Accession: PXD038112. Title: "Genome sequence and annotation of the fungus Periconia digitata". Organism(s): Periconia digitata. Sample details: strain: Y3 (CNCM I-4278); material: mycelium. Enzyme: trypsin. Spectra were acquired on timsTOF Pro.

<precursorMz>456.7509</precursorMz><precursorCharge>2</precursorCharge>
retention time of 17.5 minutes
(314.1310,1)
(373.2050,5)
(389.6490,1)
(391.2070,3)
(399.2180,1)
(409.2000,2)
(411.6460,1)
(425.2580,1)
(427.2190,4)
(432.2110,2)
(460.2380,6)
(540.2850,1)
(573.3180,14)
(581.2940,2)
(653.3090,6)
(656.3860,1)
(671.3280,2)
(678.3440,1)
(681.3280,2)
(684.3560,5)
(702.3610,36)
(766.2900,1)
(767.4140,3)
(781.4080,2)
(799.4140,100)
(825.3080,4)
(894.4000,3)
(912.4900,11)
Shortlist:
* LPELSPEK (99%)
Modifications: none
Precursor error: -10.0 ppm
Explained intensity: 86%
Backbone bonds with an ion: 5 of 7
From protein: Uncharacterized protein (PDIGIT_LOCUS2303, A0A9W4XEZ2)
Organism: Periconia digitata
Peaks accounted for: 799.41 (y7+), 702.36 (y6+), 573.32 (y5+), 912.49 (prec+), 653.31 (int(PELSPE)), 460.24 (y4+), 684.36 (y6-H2O+), 373.21 (y3+), 391.21 (y7-H2O++), 781.41 (y7-H2O+), 314.13 (int(SPE))